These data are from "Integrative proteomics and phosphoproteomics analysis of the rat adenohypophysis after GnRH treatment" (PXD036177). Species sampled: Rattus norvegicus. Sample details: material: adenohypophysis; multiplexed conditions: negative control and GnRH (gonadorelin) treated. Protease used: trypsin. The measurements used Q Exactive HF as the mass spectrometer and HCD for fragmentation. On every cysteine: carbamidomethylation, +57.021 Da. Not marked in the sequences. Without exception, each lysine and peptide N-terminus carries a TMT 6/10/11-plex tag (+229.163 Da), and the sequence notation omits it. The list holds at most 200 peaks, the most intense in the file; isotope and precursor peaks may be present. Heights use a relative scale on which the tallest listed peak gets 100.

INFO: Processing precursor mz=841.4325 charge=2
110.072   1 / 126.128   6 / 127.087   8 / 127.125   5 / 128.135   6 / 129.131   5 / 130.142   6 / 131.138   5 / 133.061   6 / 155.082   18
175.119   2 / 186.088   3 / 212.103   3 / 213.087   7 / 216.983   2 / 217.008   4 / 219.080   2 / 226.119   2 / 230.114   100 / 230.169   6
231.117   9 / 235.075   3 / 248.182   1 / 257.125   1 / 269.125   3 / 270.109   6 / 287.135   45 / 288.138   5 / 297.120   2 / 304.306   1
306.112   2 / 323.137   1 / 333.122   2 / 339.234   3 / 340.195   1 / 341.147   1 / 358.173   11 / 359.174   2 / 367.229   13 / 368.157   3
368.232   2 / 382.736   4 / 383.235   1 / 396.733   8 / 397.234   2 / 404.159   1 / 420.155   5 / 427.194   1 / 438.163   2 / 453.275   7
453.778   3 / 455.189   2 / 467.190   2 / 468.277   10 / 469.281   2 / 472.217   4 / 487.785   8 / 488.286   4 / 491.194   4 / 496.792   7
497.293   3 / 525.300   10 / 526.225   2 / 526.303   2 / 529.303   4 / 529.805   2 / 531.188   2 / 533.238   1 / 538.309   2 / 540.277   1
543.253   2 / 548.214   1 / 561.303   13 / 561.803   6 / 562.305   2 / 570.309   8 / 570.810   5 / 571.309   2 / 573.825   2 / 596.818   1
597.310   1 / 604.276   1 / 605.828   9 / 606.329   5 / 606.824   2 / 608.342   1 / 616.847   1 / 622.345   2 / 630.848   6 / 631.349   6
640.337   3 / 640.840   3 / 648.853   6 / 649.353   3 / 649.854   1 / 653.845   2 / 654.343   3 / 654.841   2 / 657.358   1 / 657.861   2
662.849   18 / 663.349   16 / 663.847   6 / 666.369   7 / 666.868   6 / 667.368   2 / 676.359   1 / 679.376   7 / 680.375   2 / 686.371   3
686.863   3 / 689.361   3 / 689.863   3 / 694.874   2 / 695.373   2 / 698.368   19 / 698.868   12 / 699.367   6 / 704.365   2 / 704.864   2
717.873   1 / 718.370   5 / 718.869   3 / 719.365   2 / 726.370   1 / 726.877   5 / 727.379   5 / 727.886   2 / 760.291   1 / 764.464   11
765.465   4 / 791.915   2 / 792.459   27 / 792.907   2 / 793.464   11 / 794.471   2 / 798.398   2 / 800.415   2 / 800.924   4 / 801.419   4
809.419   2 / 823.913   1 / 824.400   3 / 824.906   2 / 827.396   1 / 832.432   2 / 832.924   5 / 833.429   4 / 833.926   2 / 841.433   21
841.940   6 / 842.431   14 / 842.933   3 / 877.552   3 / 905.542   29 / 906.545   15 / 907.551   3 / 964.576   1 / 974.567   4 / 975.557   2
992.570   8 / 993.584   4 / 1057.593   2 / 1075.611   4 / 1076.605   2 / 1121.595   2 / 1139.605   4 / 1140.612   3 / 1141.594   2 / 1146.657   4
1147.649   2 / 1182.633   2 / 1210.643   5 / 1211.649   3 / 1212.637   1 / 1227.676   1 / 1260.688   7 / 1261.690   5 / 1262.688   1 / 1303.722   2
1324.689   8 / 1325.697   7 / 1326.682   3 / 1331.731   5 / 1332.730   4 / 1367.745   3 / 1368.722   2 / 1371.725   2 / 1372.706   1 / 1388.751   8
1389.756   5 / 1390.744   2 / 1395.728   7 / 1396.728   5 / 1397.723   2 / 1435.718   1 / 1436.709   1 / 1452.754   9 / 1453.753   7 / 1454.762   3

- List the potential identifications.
  1. HTGPGILSM[Oxidation]ANAGPN (0.99)

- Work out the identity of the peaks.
  110.072 = immonium H; 126.128 = reporter ion; 127.087 = int. GP-CO; 127.125 = reporter ion; 128.135 = reporter ion; 129.131 = reporter ion; 130.142 = reporter ion; 131.138 = reporter ion; 133.061 = y1; 155.082 = int. GP; 186.088 = int. AN; 212.103 = y2-H2O; 213.087 = y2-NH3; 219.080 = int. M[Oxidation]A; 226.119 = int. AGP; 230.114 = y2; 230.169 = intact tag; 231.117 = y2 isotope; 235.075 = int. SM[Oxidation]; 257.125 = int. ANA; 269.125 = y3-H2O; 270.109 = y3-NH3; 287.135 = y3; 288.138 = y3 isotope; 306.112 = int. SM[Oxidation]A; 333.122 = int. M[Oxidation]AN; 339.234 = a1; 341.147 = y4-NH3; 358.173 = y4; 359.174 = y4 isotope; 367.229 = b1; 368.232 = b1 isotope; 404.159 = int. M[Oxidation]ANA; 420.155 = int. SM[Oxidation]AN; 453.275 = b7 2+; 453.778 = b7 2+ isotope; 455.189 = y5-NH3; 468.277 = b2; 469.281 = b2 isotope; 472.217 = y5; 487.785 = b8-H2O 2+; 488.286 = b8-H2O 2+ isotope; 496.792 = b8 2+; 497.293 = b8 2+ isotope; 525.300 = b3; 526.225 = y6-NH3; 526.303 = b3 isotope; 543.253 = y6; 561.303 = b9-H2O 2+; 561.803 = b9-H2O 2+ isotope; 562.305 = b9-H2O 2+ 2nd isotope; 570.309 = b9 2+; 570.810 = b9 2+ isotope; 571.309 = b9 2+ 2nd isotope; 596.818 = b10-H2O 2+; 605.828 = b10 2+; 606.329 = b10 2+ isotope; 653.845 = b11-H2O 2+; 654.343 = b11-H2O 2+ isotope; 654.841 = b11-H2O 2+ 2nd isotope; 662.849 = b11 2+; 663.349 = b11 2+ isotope; 663.847 = b11 2+ 2nd isotope; 679.376 = b5; 680.375 = b5 isotope; 689.361 = b12-H2O 2+; 689.863 = b12-H2O 2+ isotope; 698.368 = b12 2+; 698.868 = b12 2+ isotope; 699.367 = b12 2+ 2nd isotope; 717.873 = b13-H2O 2+; 718.370 = b13-NH3 2+; 718.869 = b13-NH3 2+ isotope; 719.365 = b13-NH3 2+ 2nd isotope; 726.877 = b13 2+; 727.379 = b13 2+ isotope; 727.886 = b13 2+ 2nd isotope; 760.291 = y8-NH3; 764.464 = a6; 765.465 = a6 isotope; 792.459 = b6; 793.464 = b6 isotope; 794.471 = b6 2nd isotope; 832.432 = p-H2O 2+; 832.924 = p-NH3 2+; 833.429 = p-NH3 2+ isotope; 833.926 = p-NH3 2+ 2nd isotope; 841.433 = p 2+; 841.940 = p 2+ isotope; 877.552 = a7; 905.542 = b7; 906.545 = b7 isotope; 907.551 = b7 2nd isotope; 964.576 = a8; 974.567 = b8-H2O; 992.570 = b8; 1075.611 = b9-CH4SO; 1076.605 = b9-CH4SO isotope; 1121.595 = b9-H2O; 1139.605 = b9; 1140.612 = b9 isotope; 1210.643 = b10; 1211.649 = b10 isotope; 1260.688 = b11-CH4SO; 1261.690 = b11-CH4SO isotope; 1262.688 = b11-CH4SO 2nd isotope; 1324.689 = b11; 1325.697 = b11 isotope; 1331.731 = b12-CH4SO; 1332.730 = b12-CH4SO isotope; 1388.751 = b13-CH4SO; 1389.756 = b13-CH4SO isotope; 1395.728 = b12; 1396.728 = b12 isotope; 1397.723 = b12 2nd isotope; 1435.718 = b13-NH3; 1436.709 = b13-NH3 isotope; 1452.754 = b13; 1453.753 = b13 isotope; 1454.762 = b13 2nd isotope

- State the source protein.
  Peptidyl-prolyl cis-trans isomerase A (Ppia, P10111), residues 92 to 106; the same sequence is also encoded elsewhere (other genes: 4).

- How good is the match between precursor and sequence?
  From the calculated m/z, 841.4301, an error of +2.9 ppm follows.